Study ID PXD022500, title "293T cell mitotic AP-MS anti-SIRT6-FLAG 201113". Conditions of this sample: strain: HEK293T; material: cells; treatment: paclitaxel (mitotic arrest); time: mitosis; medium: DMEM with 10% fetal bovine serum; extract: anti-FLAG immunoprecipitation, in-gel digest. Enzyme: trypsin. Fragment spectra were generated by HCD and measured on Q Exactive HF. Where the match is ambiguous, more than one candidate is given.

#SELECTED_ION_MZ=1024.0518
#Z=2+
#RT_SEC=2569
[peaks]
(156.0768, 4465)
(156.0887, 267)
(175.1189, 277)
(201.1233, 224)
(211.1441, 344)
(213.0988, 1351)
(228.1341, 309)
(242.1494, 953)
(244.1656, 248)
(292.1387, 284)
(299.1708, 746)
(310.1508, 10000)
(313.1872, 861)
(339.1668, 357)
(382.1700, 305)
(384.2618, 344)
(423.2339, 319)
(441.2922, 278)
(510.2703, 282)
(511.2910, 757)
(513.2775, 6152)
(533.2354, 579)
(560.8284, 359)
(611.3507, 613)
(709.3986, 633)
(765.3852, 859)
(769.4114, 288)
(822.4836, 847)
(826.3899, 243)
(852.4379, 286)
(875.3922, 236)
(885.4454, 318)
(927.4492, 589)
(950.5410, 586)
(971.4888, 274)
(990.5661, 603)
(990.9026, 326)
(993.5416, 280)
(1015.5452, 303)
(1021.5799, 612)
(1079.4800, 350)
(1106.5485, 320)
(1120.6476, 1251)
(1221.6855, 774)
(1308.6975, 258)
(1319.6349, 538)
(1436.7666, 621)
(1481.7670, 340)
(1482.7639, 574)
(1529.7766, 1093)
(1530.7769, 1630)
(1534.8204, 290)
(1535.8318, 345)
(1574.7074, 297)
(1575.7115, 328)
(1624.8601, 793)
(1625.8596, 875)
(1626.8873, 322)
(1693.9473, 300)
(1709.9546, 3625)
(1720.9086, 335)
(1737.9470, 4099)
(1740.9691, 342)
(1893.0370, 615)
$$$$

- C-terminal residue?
  H (histidine).

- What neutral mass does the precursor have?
  It comes to 2046.089 Da, via (m/z − 1.00728) × 2.

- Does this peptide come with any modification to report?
  The answer is no.

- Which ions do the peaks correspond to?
  156.0768 y1
213.0988 y2
310.1508 y3
423.2339 y4
510.2703 y5
927.4492 y9
1534.8204 y15
513.2775 b4
709.3986 b6
822.4836 b7
950.5410 b8
1021.5799 b9
511.2910 b9^2+
1120.6476 b10
560.8284 b10^2+
1221.6855 b11
611.3507 b11^2+
769.4114 b14^2+
1624.8601 b15
1737.9470 b16
292.1387 y3-18
1720.9086 b16-17
1709.9546 a16
1015.5452 p-17^2+
201.1233 internal VT
211.1441 internal LP
242.1494 internal IQ
299.1708 internal QAV
313.1872 internal LQA
1535.8318 y15 M+1
1625.8596 b15 M+1

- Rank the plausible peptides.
  RIQDPVLQAVTSQTSLPGH
How sure: firm

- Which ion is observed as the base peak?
  The ion y3 gives the peak at m/z 310.1508; it corresponds to the last 3 residues (PGH), charge 1+.